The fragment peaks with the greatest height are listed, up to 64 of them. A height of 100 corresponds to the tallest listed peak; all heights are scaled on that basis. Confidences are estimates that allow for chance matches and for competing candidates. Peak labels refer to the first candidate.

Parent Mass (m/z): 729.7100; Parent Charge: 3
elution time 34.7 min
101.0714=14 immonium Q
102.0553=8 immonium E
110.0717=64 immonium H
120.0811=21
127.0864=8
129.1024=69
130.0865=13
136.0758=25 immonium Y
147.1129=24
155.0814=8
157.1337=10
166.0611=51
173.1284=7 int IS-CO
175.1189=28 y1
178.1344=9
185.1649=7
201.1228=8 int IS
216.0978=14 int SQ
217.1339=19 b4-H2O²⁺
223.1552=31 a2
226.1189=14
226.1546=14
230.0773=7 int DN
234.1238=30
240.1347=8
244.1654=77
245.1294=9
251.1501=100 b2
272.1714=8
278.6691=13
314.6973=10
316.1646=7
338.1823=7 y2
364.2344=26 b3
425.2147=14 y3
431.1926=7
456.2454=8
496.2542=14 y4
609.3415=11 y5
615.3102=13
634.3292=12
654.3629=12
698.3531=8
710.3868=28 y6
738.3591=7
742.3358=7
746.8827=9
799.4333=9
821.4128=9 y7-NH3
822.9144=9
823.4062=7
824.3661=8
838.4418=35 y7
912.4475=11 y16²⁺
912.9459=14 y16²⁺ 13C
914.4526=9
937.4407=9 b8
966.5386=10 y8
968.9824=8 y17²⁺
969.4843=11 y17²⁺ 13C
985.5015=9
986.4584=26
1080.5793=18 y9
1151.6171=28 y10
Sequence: IHISQEDNVANKQTLASYR
Assignment confidence: 99%
Modified residues: none; Chemical formula: C93H151N29O32; Bonds covered: 13 of 18; Protein match: Bromodomain adjacent to zinc finger domain protein 1A (BAZ1A, Q9NRL2); Protein's organism: Homo sapiens; Neutral mass: 2186.108 Da

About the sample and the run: Material from Homo sapiens was analysed. Experimental condition: material: peripheral blood mononuclear cells; treatment: inflammatory stimulation; extract: nuclear proteins; method: Q Exactive LC-MS/MS. Digestion: trypsin. Fragmentation technique: HCD.